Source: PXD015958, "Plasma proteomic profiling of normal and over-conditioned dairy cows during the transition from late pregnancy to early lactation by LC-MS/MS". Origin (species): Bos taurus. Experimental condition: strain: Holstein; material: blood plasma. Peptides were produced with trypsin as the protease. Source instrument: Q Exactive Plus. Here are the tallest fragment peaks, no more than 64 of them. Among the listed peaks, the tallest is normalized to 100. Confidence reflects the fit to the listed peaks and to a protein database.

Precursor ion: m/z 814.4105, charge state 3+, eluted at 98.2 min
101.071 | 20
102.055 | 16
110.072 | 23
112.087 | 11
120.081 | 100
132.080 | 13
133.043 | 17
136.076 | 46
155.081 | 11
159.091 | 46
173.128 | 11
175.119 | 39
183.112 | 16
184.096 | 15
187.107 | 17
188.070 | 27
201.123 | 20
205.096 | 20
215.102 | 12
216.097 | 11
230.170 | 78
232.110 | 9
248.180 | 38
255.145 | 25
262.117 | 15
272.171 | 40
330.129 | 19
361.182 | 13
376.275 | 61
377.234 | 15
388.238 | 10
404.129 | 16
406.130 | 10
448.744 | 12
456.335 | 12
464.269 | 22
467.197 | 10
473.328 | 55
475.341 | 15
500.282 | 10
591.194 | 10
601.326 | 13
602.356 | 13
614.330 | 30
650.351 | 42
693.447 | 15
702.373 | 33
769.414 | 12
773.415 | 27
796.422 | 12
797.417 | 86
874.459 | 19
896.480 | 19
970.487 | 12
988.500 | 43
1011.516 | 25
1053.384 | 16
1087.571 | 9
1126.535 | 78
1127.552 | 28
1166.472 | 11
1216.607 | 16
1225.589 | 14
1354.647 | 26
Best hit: (+229.16)-FSWFVDDVEVNTATTK(+100.02)PR (confidence 90%)
Calculated mass: 2440.2113 Da
Intensity explained: 58%
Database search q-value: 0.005
Taxon: Bos taurus
Precursor neutral mass: 2440.210 Da
Residues the ladder does not order: none
Assigned peaks:
imm E 102.055
imm R-NH3 112.087
imm F 120.081
imm W 159.091
y1 175.119
int VD-CO 187.107
int VD 215.102
int NT 216.097
cleaved tag 230.170
y2-NH3 255.145
y2 272.171
int VDD 330.129
b1 377.234
b2 464.269
y3 500.282
y4 601.326
b3 650.351
y5 702.373
y6 773.415
b4 797.417
y7 874.459
b5 896.480
y8-H2O 970.487
y8 988.500
b6 1011.516
y9 1087.571
b7 1126.535
y10 1216.607
b8 1225.589
b9 1354.647